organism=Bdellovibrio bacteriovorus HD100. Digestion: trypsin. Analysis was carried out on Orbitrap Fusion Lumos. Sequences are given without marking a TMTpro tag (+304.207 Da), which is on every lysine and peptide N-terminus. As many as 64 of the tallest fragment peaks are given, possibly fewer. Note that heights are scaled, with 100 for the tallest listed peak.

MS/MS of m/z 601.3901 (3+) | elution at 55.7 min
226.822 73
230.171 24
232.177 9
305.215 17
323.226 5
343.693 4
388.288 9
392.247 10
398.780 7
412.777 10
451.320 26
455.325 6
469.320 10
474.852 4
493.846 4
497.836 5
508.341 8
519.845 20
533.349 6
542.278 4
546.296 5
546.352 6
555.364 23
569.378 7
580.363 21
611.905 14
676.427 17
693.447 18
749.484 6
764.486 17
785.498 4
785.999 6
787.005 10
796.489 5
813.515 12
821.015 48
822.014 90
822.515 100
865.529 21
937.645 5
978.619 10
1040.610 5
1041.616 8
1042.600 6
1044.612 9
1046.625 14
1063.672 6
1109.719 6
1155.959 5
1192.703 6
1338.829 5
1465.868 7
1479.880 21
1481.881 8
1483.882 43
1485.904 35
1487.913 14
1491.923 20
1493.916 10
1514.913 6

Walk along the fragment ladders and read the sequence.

At charge 3+, a precursor m/z of 601.3901 gives a neutral mass of 1801.148 Da.

y ladder, starting at 19.018 for water plus a proton, read from the C-terminus:
y1 451.320: +432.302 = K(+304.21)
y2 580.363: +129.043 = E
y3 693.447: +113.084 = L/I
y4 764.486: +71.039 = A
y5 865.529: +101.043 = T
y6 978.619: +113.090 = L/I
Interval from the last y ion to the full peptide (MH+): 823.54 = a gap that may be K(+304.21) + S, after taking off the terminal +304.21 (this step gives no order)

b series, N-terminal residue first, counted from a proton (1.007):
b1 392.247: +391.240 = S with the terminal +304.21
b ion 1109.719: +717.472 = an unresolved gap
Step from the final b ion to the whole peptide (MH+ - H2O): 674.43 = an unresolved gap

From b 392.247, y 978.619 and the neutral mass: 432.30 = K(+304.21)

Record: peptide SKITAIEK, matched; mass 1801.149 Da, calculated. The ladders do not distinguish L from I.

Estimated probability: 0.99
Marked peaks:
ion	m/z
cleaved tag	305.22
b1	392.25
b2(2+)	412.78
y1	451.32
b3(2+)	469.32
b4(2+)	519.85
b5-H2O(2+)	546.35
b5(2+)	555.36
y2	580.36
b6(2+)	611.91
b7(2+)	676.43
y3	693.45
y4	764.49
y5	865.53
y6	978.62
b5	1109.72